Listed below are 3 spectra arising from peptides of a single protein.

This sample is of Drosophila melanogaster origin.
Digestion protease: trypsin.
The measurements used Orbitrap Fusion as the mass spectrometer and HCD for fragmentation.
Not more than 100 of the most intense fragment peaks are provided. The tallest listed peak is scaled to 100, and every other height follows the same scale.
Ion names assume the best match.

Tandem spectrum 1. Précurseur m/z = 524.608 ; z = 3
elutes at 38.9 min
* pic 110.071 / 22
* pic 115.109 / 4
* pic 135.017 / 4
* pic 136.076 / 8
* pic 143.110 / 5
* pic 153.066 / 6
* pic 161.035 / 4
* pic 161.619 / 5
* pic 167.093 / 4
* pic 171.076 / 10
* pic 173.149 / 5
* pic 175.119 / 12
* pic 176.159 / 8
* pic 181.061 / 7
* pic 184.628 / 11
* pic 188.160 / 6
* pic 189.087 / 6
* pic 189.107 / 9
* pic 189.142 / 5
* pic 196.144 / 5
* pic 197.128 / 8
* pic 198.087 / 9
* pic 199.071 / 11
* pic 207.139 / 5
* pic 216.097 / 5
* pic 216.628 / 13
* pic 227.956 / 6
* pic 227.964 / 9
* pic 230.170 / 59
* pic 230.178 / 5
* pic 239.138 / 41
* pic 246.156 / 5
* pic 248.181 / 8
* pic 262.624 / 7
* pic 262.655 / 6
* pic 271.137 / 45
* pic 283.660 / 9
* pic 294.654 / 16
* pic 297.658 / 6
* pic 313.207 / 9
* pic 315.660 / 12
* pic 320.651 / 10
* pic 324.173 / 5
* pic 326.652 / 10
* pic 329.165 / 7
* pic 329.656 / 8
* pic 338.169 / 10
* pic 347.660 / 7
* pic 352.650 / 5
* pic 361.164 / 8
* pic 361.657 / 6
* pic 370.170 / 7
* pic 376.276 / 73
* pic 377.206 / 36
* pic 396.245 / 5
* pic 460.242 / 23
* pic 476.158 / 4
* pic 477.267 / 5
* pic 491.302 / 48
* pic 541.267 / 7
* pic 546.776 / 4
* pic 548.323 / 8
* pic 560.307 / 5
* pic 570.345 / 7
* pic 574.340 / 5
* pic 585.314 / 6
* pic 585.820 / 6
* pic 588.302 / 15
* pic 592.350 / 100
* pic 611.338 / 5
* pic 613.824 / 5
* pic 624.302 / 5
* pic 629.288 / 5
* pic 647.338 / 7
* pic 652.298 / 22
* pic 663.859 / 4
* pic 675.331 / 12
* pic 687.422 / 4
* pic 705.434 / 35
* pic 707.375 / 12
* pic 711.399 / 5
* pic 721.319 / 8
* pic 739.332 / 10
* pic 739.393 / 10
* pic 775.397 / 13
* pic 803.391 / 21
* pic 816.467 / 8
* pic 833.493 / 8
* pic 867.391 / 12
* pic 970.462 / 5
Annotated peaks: 376.276: y1+ +K(tmt), 491.302: y2+ +D, 246.156: y2++, 592.350: y3+ +T, 705.434: y4+ +I, 833.493: y5+ +Q, 377.206: b1+ +(tmt)-M(ox), 652.298: b3+ +M(ox)Q, 739.332: b4+ +S, 867.391: b5+ +Q, 574.340: y3-H2O+, 687.422: y4-H2O+, 816.467: y5-NH3+, 460.242: b2-CH4SO+, 588.302: b3-CH4SO+, 675.331: b4-CH4SO+, 721.319: b4-H2O+, 803.391: b5-CH4SO+, 624.302: a3+, 230.170: whole tag
Putative IDs: {"(tmt)-M(ox)M(ox)QSQITDK(tmt)": "90%"}

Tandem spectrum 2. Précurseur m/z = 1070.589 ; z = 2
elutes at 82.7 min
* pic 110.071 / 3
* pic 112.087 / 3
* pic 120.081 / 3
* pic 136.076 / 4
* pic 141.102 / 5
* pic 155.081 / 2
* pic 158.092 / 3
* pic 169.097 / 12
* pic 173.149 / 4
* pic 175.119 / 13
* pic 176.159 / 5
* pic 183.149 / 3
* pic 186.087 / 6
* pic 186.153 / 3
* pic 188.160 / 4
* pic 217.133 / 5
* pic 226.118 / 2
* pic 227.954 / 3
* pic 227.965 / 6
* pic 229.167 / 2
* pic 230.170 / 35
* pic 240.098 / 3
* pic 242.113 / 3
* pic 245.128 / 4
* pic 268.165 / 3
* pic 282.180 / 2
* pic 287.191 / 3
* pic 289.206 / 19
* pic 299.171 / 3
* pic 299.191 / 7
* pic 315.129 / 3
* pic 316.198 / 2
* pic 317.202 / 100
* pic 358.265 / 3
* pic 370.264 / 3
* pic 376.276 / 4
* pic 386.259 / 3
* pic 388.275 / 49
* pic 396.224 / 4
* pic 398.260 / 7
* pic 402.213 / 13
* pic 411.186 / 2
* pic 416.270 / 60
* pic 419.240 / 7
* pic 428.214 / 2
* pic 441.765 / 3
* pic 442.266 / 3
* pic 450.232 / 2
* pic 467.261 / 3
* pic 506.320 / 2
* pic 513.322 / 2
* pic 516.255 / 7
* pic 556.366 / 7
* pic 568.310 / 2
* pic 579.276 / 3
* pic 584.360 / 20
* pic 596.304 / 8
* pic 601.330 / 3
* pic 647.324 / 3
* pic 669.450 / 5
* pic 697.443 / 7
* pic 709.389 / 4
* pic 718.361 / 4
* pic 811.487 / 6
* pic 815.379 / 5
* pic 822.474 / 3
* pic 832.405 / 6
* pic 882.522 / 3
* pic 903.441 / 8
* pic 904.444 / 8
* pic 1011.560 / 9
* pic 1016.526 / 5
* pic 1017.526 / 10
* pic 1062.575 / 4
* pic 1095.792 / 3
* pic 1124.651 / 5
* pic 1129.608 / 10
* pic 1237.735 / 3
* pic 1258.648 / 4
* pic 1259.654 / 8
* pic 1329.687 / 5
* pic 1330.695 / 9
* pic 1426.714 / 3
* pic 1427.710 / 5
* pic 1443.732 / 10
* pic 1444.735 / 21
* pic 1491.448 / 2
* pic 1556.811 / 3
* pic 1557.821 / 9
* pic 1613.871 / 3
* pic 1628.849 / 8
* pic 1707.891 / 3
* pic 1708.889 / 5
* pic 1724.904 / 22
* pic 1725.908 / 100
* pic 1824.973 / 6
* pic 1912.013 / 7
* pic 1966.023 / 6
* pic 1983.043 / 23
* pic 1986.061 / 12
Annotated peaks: 175.119: y1+ +R, 419.240: y3+ +PF, 647.324: y6+ +GGN, 718.361: y7+ +A, 832.405: y8+ +N, 903.441: y9+ +A, 1016.526: y10+ +L, 1129.608: y11+ +I, 1258.648: y12+ +E, 1329.687: y13+ +A, 1443.732: y14+ +N, 1556.811: y15+ +I, 1724.904: y17+ +PA, 317.202: b1+ +(tmt)-S, 416.270: b2+ +V, 513.322: b3+ +P, 584.360: b4+ +A, 697.443: b5+ +I, 811.487: b6+ +N, 882.522: b7+ +A, 1011.560: b8+ +E, 1124.651: b9+ +I, 1237.735: b10+ +L, 158.092: y1-NH3+, 402.213: y3-NH3+, 516.255: y4-NH3+, 815.379: y8-NH3+, 1426.714: y14-NH3+, 1707.891: y17-NH3+, 398.260: b2-H2O+, 289.206: a1+, 388.275: a2+, 556.366: a4+, 669.450: a5+, 141.102: int. PA-CO, 169.097: int. PA, 186.087: int. NA, 217.133: int. PF-CO, 245.128: int. PF, 268.165: int. VPA, 282.180: int. PAI, 299.171: int. AIN, 315.129: int. NAE, 396.224: int. PAIN, 428.214: int. INAE, 467.261: int. PAINA, 596.304: int. PAINAE, 112.087: Imm-R-NH3, 120.081: Imm-F, 230.170: whole tag, 904.444: y9+ iso1, 1427.710: y14-NH3+ iso1, 1708.889: y17-NH3+ iso1
Putative IDs: {"(tmt)-SVPAINAEILANAGGNPFR": "99%"}

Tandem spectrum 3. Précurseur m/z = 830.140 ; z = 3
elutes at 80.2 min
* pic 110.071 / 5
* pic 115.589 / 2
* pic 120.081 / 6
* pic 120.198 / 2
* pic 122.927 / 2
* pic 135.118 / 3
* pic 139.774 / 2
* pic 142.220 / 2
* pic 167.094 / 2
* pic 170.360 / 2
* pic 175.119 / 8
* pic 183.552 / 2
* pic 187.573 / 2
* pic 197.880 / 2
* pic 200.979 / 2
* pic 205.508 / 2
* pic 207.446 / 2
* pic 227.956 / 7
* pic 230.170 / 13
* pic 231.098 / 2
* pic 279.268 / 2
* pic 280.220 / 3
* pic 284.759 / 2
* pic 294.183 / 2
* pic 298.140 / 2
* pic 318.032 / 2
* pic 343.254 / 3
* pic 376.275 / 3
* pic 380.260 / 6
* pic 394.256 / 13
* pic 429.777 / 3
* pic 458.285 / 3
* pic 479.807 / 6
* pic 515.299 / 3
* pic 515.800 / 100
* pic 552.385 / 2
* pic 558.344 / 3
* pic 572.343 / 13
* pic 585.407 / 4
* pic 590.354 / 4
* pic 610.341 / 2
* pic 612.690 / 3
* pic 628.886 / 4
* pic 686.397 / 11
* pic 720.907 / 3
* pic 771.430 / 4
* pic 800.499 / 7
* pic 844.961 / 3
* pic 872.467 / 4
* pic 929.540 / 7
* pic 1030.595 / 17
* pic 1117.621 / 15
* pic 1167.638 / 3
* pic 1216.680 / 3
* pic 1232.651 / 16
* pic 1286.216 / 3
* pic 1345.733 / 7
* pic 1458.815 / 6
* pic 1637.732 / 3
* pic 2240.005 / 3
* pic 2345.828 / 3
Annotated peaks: 175.119: y1+ +R, 585.407: y5+, 800.499: y7+ +TN, 929.540: y8+ +E, 1117.621: y10+ +ST, 1232.651: y11+ +D, 1345.733: y12+ +I, 394.256: b3++ +(tmt)-K(tmt)AE, 429.777: b4++ +A, 458.285: b5++ +G, 1030.595: b6+ +D, 515.800: b6++, 572.343: b7++ +I, 628.886: b8++ +I, 686.397: b9++ +D, 1458.815: b10+ +S, 844.961: b12++ +TE, 720.907: b10-H2O++, 771.430: b11-H2O++, 231.098: int. TE, 230.170: whole tag
Putative IDs: {"(tmt)-K(tmt)AEAGDIIDSTETNLIALR": "99%"}

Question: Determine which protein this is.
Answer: Pre-mRNA-splicing factor CWC22 homolog (ncm, Q9VJ87).

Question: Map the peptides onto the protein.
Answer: MMQSQITDK (398-406), KAEAGDIIDSTETNLIALR (694-712), SVPAINAEILANAGGNPFR (909-927).

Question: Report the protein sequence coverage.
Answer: Covered: 47 of 1330 residues = 4%.